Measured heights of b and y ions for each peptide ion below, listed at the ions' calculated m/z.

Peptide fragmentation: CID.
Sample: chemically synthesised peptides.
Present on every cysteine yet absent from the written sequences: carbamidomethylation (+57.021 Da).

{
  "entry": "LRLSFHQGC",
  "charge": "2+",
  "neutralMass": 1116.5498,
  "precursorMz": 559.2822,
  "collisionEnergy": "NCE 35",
  "data": [[179.048, 7.0, "y1"], [235.658, 3.0, "b4++"], [236.070, 6.0, "y2"], [270.192, 7.0, "b2"], [324.632, 2.0, "y5++"], [364.129, 32.0, "y3"], [368.148, 2.0, "y6++"], [377.722, 20.0, "b6++"], [383.277, 6.0, "b3"], [424.690, 5.0, "y7++"], [441.751, 100.0, "b7++"], [470.309, 83.0, "b4"], [501.187, 29.0, "y4"], [502.740, 22.0, "y8++"], [617.377, 35.0, "b5"], [648.256, 5.0, "y5"], [735.288, 5.0, "y6"], [754.436, 91.0, "b6"], [848.372, 9.0, "y7"], [882.494, 13.0, "b7"], [939.516, 5.0, "b8"]]
}

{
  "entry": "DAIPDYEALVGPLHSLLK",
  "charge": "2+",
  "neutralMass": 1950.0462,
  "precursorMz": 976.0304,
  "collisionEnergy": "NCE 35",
  "data": [[300.155, 1.0, "b3"], [460.313, 4.0, "y4"], [597.372, 4.0, "y5"], [675.298, 3.0, "b6"], [720.417, 4.0, "y13++"], [746.378, 3.0, "b14++"], [777.930, 3.0, "y14++"], [789.894, 5.0, "b15++"], [804.341, 5.0, "b7"], [807.509, 18.0, "y7"], [826.456, 100.0, "y15++"], [846.436, 6.0, "b16++"], [864.530, 78.0, "y8"], [875.378, 11.0, "b8"], [882.998, 6.0, "y16++"], [902.978, 6.0, "b17++"], [918.517, 11.0, "y17++"], [963.599, 25.0, "y9"], [988.462, 4.0, "b9"], [1076.683, 15.0, "y10"], [1087.531, 14.0, "b10"], [1144.552, 5.0, "b11"], [1147.720, 11.0, "y11"], [1241.605, 3.0, "b12"], [1276.762, 10.0, "y12"], [1354.689, 2.0, "b13"], [1439.826, 5.0, "y13"], [1491.748, 2.0, "b14"], [1578.780, 2.0, "b15"], [1651.905, 13.0, "y15"], [1691.864, 1.0, "b16"], [1804.948, 1.0, "b17"]]
}

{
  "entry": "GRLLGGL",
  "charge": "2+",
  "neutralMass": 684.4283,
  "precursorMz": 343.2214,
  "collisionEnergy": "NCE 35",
  "data": [[132.102, 36.0, "y1"], [189.123, 27.0, "y2"], [214.130, 6.0, "b2"], [246.145, 56.0, "y3"], [277.674, 6.0, "b6++"], [327.214, 9.0, "b3"], [359.229, 7.0, "y4"], [440.298, 100.0, "b4"], [472.313, 9.0, "y5"], [497.319, 46.0, "b5"], [554.341, 71.0, "b6"]]
}

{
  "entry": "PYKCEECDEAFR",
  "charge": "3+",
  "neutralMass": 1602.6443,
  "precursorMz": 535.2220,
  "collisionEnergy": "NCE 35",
  "data": [[175.119, 5.0, "y1"], [261.123, 10.0, "b2"], [275.128, 1.0, "b4++"], [322.187, 15.0, "y2"], [339.649, 4.0, "b5++"], [389.218, 4.0, "b3"], [393.224, 36.0, "y3"], [399.166, 9.0, "y6++"], [404.171, 15.0, "b6++"], [484.186, 10.0, "b7++"], [522.267, 47.0, "y4"], [541.700, 8.0, "b8++"], [549.249, 4.0, "b4"], [606.221, 8.0, "b9++"], [608.224, 6.0, "y9++"], [637.294, 55.0, "y5"], [641.739, 5.0, "b10++"], [672.271, 87.0, "y10++"], [678.292, 6.0, "b5"], [715.274, 2.0, "b11++"], [753.803, 100.0, "y11++"], [797.325, 36.0, "y6"], [807.334, 9.0, "b6"], [926.367, 6.0, "y7"], [967.365, 2.0, "b7"], [1055.410, 3.0, "y8"], [1215.441, 5.0, "y9"]]
}

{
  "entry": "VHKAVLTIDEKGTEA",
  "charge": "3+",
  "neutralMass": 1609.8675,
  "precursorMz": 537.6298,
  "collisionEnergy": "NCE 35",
  "data": [[183.118, 1.0, "b3++"], [219.098, 3.0, "y2"], [237.135, 14.0, "b2"], [253.134, 1.0, "y5++"], [268.171, 1.0, "b5++"], [324.713, 16.0, "b6++"], [365.230, 4.0, "b3"], [375.169, 16.0, "y7++"], [377.167, 3.0, "y4"], [431.779, 46.0, "b8++"], [436.267, 7.0, "b4"], [482.235, 11.0, "y9++"], [489.293, 34.0, "b9++"], [505.262, 26.0, "y5"], [553.814, 8.0, "b10++"], [588.311, 16.0, "y11++"], [617.861, 14.0, "b11++"], [623.830, 3.0, "y12++"], [634.304, 25.0, "y6"], [646.372, 6.0, "b12++"], [648.419, 28.0, "b6"], [687.877, 23.0, "y13++"], [696.896, 29.0, "b13++"], [749.467, 100.0, "b7"], [756.407, 20.0, "y14++"], [761.417, 85.0, "b14++"], [862.415, 25.0, "y8"], [963.463, 8.0, "y9"], [977.578, 2.0, "b9"]]
}